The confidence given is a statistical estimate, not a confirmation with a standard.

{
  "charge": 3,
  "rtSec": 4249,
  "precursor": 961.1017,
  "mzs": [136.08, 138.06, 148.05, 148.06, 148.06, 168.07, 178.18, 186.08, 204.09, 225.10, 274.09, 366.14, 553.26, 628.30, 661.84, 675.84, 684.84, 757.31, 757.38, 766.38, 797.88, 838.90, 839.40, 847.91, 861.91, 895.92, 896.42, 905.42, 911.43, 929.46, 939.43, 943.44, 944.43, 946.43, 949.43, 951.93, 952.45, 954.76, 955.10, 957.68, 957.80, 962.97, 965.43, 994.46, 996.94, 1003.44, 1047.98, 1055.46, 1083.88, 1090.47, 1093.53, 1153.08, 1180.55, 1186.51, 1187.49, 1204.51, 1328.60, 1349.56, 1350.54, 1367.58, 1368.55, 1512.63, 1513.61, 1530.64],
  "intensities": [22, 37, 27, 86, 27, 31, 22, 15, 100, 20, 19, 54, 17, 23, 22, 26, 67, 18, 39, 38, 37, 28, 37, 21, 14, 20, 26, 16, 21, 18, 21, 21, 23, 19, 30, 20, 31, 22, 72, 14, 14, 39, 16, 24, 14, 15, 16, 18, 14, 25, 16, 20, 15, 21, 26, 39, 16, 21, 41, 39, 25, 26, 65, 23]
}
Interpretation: unidentified
Precursor neutral mass: 2880.283 Da

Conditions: Cleaved with trypsin. Fragmentation by HCD; spectra measured on Orbitrap Fusion Lumos.